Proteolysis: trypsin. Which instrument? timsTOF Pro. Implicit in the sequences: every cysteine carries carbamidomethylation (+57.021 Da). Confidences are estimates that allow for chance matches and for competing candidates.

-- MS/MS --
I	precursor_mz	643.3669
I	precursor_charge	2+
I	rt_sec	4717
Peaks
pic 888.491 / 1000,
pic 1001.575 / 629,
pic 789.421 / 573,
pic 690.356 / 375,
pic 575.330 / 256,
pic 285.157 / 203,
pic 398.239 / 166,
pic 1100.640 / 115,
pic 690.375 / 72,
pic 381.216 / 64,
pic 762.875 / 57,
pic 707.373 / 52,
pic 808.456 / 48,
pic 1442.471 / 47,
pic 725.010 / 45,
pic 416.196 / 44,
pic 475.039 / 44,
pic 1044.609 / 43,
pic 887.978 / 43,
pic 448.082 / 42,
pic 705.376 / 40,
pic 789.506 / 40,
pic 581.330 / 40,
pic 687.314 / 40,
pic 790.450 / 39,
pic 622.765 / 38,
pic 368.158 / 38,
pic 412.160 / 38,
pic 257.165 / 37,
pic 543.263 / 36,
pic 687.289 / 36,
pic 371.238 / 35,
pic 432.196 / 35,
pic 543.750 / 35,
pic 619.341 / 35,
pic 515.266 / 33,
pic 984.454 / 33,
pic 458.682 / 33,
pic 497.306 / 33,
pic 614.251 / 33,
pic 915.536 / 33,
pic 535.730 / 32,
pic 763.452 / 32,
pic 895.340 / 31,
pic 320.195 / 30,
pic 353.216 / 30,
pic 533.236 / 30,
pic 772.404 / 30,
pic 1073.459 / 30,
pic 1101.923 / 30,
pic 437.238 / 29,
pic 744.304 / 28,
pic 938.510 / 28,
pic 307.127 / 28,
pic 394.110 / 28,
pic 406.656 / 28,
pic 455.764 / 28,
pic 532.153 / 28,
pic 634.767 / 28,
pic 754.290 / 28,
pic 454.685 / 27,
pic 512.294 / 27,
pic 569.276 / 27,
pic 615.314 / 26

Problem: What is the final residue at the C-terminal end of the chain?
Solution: Arginine [R].

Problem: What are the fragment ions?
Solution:
* 575.330 = y4
* 690.356 = y5 +D
* 789.421 = y6 +V
* 888.491 = y7 +V
* 1001.575 = y8 +I
* 1100.640 = y9 +V
* 285.157 = b3 +ANV
* 398.239 = b4 +I
* 497.306 = b5 +V
* 371.238 = y3-H2O
* 772.404 = y6-NH3
* 381.216 = b4-NH3

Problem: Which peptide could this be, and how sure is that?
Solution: ANVIVVDWLTR
Certainty: very strong, 99%

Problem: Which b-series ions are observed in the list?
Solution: b3, b4 and b5.

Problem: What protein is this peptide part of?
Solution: Lipoprotein lipase (lpl, A0A8K9V5S6, Oncorhynchus mykiss), residues 126 to 136 (other genes whose proteins hold it: 7).

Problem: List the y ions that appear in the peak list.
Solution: y4, y5, y6, y7, y8 and y9.

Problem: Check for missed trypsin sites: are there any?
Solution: No missed cleavages.